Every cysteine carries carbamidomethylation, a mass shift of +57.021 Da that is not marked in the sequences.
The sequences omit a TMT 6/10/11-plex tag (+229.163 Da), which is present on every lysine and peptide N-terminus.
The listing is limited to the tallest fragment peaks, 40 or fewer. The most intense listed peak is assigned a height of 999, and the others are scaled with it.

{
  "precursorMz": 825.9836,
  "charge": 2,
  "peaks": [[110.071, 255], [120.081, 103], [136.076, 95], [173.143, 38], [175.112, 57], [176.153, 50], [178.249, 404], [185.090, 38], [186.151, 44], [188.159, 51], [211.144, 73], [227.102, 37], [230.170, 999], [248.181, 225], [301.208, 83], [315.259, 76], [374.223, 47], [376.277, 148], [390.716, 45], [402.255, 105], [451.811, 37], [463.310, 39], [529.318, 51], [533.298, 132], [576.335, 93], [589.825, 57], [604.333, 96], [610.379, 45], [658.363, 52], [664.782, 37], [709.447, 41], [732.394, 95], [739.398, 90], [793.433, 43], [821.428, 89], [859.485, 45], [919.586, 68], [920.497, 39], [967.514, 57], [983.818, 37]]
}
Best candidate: ATMAQPLVFSK, very high
Modifications: only the fixed ones; Formula: C70[13C]8H129N15[15N]2O19S; Monoisotopic mass: 1649.9580 Da; Mass error: -3.3 ppm; Bonds covered: 9 of 10; Species: Homo sapiens; Precursor neutral mass: 1649.953 Da; Order taken from the database: P6-L7
Identified fragments: 230.17 intact tag, 376.28 y1, 533.30 b3, 402.26 b2, 120.08 Imm-F, 604.33 b4, 732.39 b5, 301.21 b1, 919.59 y6, 610.38 y3, 709.45 y4, 463.31 y2

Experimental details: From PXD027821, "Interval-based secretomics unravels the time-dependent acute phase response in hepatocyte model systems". The specimen is from Homo sapiens. The proteins had been digested by trypsin. The peptides were measured on Q Exactive.